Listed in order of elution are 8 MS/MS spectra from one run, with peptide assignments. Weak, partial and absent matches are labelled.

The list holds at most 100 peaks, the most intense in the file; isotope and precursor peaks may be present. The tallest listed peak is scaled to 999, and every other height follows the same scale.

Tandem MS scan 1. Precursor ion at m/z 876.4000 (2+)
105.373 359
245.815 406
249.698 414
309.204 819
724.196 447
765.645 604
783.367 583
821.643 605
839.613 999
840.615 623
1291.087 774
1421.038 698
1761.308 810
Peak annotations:
783.367: b8
Peptide: FLGDAAAHWYGGAEMR (60%)

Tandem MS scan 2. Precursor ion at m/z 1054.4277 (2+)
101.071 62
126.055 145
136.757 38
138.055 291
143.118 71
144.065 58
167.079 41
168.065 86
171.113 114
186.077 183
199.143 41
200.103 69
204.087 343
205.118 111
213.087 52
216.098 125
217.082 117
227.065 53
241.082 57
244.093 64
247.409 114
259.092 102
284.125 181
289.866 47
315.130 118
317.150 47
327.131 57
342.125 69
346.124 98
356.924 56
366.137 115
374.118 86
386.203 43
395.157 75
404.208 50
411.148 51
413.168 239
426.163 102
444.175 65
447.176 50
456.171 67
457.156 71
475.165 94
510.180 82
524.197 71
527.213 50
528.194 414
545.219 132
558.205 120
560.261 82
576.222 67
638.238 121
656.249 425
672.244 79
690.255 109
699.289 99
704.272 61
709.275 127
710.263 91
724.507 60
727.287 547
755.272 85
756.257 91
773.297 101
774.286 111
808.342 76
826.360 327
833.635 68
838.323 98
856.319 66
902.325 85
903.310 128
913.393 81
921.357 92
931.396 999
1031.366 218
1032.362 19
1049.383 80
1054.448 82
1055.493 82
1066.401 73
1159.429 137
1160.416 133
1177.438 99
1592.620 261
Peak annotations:
205.118: y2
404.208: y4
931.396: y9
217.082: b2
346.124: b3
475.165: b4
576.222: b5
690.255: b6
1049.383: b9
1177.438: b10
386.203: y4-H2O
913.393: y9-H2O
457.156: b4-H2O
558.205: b5-H2O
672.244: b6-H2O
773.297: b7-H2O
774.286: b7-NH3
902.325: b8-H2O
903.310: b8-NH3
1031.366: b9-H2O
1159.429: b10-H2O
1160.416: b10-NH3
284.125: internal PGE
315.130: internal DQA
374.118: internal DEE
413.168: internal PGEE
528.194: internal PGEED
656.249: internal PGEEDQ
101.071: Imm-Q
1032.362: b9-H2O 13C
Peptide: TDEETNTEEQPGEEDQAVS (99%)
Modifications: none
Share of listed intensity explained: 45%
Backbone bonds with an ion: 9 of 18

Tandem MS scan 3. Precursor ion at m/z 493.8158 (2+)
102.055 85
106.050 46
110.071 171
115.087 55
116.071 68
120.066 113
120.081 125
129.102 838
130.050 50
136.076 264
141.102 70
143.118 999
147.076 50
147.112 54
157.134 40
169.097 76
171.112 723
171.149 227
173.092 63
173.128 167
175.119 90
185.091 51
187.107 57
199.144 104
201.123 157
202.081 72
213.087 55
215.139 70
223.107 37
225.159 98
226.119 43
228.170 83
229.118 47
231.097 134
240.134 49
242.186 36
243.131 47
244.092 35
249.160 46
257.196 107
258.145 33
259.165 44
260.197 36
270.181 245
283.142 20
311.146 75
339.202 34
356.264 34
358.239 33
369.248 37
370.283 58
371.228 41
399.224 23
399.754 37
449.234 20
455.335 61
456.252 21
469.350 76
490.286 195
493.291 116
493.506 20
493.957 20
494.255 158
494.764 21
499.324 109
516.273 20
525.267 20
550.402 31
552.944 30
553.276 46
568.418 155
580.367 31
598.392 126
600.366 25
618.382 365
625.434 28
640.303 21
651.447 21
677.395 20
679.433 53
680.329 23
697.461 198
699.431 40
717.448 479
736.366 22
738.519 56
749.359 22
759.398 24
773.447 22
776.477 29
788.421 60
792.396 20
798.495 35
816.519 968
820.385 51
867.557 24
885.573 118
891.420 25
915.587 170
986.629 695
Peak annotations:
120.066: y1
490.286: y4
618.382: y5
717.448: y6
816.519: y7
915.587: y8
171.112: b2
270.181: b3
369.248: b4
625.434: b6
738.519: b7
867.557: b8
102.055: y1-H2O
231.097: y2-H2O
600.366: y5-H2O
699.431: y6-H2O
798.495: y7-H2O
399.754: y7-H2O++
143.118: a2
242.186: a3
986.629: prec
171.149: internal VV-CO
199.144: internal VV
215.139: internal IE-CO
228.170: internal VK
243.131: internal IE
257.196: internal KK
356.264: internal VKK
370.283: internal KKI
371.228: internal KIE
455.335: internal VVKK
469.350: internal VKKI
499.324: internal KKIE
Peptide: AVVVKKIET (99%)
Modifications: none
Share of listed intensity explained: 57%
Backbone bonds with an ion: 8 of 8

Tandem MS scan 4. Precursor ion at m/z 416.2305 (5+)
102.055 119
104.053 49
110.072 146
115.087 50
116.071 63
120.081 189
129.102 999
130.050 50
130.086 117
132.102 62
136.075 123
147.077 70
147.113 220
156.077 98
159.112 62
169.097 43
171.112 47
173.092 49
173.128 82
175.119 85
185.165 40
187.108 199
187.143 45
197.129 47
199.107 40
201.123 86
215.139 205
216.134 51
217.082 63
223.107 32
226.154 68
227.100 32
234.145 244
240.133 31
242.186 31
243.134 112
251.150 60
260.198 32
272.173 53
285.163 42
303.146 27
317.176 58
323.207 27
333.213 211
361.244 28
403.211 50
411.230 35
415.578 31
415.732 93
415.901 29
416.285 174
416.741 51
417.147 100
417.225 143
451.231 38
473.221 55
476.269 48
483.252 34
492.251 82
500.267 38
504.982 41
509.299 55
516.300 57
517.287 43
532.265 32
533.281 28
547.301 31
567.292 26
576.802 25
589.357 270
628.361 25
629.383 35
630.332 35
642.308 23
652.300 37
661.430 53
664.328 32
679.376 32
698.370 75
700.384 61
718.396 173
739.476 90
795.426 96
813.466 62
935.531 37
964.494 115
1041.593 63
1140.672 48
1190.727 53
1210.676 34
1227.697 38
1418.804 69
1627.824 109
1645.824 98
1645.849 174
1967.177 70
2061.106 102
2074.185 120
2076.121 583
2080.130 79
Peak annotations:
147.113: y1
234.145: y2
333.213: y3
242.186: b2
1140.672: b10
1227.697: b11
1645.849: b15
129.102: y1-H2O
130.086: y1-NH3
216.134: y2-H2O
1210.676: b11-NH3
1627.824: b15-H2O
102.055: Imm-E
Peptide: KIETRDGKLVSESSDVVSK (99%)
Modifications: none
Share of listed intensity explained: 27%
Backbone bonds with an ion: 7 of 18

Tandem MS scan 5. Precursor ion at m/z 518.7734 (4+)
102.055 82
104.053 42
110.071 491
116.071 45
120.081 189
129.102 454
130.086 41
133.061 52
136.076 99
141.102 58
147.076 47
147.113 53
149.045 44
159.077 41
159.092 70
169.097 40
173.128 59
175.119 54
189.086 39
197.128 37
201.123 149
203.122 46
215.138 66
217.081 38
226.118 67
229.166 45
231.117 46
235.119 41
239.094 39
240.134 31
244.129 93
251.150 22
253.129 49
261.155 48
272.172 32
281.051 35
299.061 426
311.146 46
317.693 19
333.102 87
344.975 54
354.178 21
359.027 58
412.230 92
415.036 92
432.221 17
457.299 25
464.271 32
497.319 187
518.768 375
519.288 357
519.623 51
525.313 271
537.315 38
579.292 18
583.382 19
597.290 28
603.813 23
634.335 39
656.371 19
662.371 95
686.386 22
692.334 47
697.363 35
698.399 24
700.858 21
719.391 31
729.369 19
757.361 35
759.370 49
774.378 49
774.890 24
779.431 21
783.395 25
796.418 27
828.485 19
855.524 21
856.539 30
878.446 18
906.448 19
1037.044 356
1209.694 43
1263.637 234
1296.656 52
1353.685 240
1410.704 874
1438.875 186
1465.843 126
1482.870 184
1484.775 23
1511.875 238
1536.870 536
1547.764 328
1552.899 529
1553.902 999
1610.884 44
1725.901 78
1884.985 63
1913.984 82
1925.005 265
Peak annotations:
597.290: y5
783.395: y7
1296.656: y13
1353.685: y14
1410.704: y15
1547.764: y16
774.378: y16++
412.230: b4
525.313: b5
662.371: b6
719.391: b7
432.221: b9++
579.292: y5-H2O
497.319: a5
518.768: prec++++
226.118: internal GVS-H2O
244.129: internal GVS
110.071: Imm-H
120.081: Imm-F
Peptide: RAPSIHGGSGGRGVSVSSTRF (90%)
Modifications: none
Share of listed intensity explained: 31%
Backbone bonds with an ion: 8 of 20

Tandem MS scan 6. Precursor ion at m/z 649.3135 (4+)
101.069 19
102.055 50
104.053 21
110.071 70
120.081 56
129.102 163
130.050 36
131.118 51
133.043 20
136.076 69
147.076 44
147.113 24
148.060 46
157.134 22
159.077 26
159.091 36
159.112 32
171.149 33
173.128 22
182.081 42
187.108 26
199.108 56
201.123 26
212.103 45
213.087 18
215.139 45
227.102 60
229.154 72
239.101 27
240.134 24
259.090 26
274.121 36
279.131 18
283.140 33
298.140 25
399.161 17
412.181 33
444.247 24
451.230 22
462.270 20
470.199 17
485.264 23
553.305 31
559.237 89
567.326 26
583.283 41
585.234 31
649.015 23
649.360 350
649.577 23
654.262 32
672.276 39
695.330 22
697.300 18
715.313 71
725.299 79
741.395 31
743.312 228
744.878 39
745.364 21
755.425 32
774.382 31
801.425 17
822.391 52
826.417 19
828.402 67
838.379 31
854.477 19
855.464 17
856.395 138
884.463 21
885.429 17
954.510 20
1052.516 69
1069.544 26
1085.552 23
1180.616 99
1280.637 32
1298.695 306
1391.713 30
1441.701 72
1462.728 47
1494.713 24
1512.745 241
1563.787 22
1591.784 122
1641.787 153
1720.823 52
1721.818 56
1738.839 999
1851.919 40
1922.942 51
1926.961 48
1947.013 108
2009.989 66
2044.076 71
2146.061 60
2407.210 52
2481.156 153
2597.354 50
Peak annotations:
148.060: y1
559.237: y5
1441.701: y12
1512.745: y13
1641.787: y14
1738.839: y15
1851.919: y16
2009.989: y18
745.364: y20+++
774.382: y21+++
2481.156: y22
274.121: b2
672.276: b6
743.312: b7
856.395: b8
130.050: y1-H2O
259.090: y2-H2O
1720.823: y15-H2O
654.262: b6-H2O
725.299: b7-H2O
838.379: b8-H2O
715.313: a7
828.402: a8
159.077: internal SA
199.108: internal PE-CO
212.103: internal PN
227.102: internal PE
283.140: internal PNA
298.140: internal PEA
399.161: internal SSHS
412.181: internal PNAE
567.326: internal PEALR
102.055: Imm-E
110.071: Imm-H
133.043: Imm-C(cam)
1721.818: y15-H2O 13C
Peptide: LC[+57.0215]SSHSALPEALRPVC[+57.0215]EKPNAEE (99%)
Modifications: carbamidomethylation on C2 and carbamidomethylation on C16
Share of listed intensity explained: 52%
Backbone bonds with an ion: 12 of 22

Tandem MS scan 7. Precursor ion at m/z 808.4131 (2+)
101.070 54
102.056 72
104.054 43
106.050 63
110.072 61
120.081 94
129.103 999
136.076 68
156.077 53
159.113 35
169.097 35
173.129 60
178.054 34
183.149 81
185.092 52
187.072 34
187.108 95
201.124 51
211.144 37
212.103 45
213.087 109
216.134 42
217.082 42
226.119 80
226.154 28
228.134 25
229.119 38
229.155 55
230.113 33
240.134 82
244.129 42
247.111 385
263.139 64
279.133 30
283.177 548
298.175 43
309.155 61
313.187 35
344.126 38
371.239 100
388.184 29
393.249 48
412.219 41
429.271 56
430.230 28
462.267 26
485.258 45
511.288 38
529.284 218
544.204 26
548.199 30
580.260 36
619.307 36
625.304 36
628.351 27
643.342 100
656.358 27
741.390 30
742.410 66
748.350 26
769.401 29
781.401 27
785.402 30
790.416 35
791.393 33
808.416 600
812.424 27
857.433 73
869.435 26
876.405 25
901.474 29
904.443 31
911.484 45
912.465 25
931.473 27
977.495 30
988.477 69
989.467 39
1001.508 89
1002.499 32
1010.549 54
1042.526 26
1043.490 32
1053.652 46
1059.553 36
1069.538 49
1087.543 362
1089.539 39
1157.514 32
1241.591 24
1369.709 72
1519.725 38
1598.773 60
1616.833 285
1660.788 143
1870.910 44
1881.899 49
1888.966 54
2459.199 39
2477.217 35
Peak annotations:
247.111: y2
529.284: y5
628.351: y6
216.134: b2
388.184: b4
643.342: b7
742.410: b8
857.433: b9
988.477: b10
1087.543: b11
1369.709: b14
1069.538: b11-H2O
1059.553: a11
808.416: prec++
283.177: internal PGK
104.054: Imm-M
Peptide: KSGDAAIVDMVPGKPM (99%)
Modifications: none
Share of listed intensity explained: 35%
Backbone bonds with an ion: 8 of 15

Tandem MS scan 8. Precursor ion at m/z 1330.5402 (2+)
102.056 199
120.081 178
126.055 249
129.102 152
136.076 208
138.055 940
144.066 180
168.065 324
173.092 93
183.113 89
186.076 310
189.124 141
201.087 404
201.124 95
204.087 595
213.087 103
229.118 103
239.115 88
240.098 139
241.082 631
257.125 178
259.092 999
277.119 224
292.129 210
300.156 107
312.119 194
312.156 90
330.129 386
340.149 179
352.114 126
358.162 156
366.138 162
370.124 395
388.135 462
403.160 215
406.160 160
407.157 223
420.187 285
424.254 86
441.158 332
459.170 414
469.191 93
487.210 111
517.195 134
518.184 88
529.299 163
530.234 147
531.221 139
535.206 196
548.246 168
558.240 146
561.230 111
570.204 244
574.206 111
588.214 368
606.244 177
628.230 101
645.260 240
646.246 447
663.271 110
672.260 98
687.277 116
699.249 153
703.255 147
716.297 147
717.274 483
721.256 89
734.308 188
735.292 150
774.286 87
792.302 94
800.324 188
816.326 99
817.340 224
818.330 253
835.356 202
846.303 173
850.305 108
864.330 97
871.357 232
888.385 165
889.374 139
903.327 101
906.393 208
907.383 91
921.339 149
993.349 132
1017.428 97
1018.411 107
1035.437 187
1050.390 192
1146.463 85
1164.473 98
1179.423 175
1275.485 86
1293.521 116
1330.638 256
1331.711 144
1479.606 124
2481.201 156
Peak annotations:
189.124: y2
257.125: b2
420.187: b3
548.246: b4
663.271: b5
734.308: b6
835.356: b7
906.393: b8
1035.437: b9
1164.473: b10
1293.521: b11
300.156: y3-H2O
558.240: y5-H2O
239.115: b2-H2O
240.098: b2-NH3
403.160: b3-NH3
530.234: b4-H2O
531.221: b4-NH3
645.260: b5-H2O
646.246: b5-NH3
716.297: b6-H2O
817.340: b7-H2O
818.330: b7-NH3
888.385: b8-H2O
889.374: b8-NH3
1017.428: b9-H2O
1018.411: b9-NH3
1146.463: b10-H2O
312.119: internal AEE-H2O
330.129: internal AEE
340.149: internal EEV-H2O
358.162: internal EEV
370.124: internal EEE-H2O
388.135: internal EEE
406.160: internal EFE
407.157: internal YQD
459.170: internal AEEE
535.206: internal EFEE
102.056: Imm-E
120.081: Imm-F
136.076: Imm-Y
Peptide: QQYQDATAEEEGEFEEEAEEEVA (99%)
Modifications: none
Share of listed intensity explained: 40%
Backbone bonds with an ion: 11 of 22

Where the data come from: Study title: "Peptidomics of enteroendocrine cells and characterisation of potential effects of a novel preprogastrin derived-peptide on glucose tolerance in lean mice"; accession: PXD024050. The sample was sourced from Mus musculus. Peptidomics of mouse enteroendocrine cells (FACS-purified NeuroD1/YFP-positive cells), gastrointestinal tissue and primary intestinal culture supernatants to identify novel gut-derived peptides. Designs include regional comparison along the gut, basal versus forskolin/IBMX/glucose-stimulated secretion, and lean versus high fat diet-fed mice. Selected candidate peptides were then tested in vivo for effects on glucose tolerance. Protease digestion: not performed. Source instrument: Q Exactive.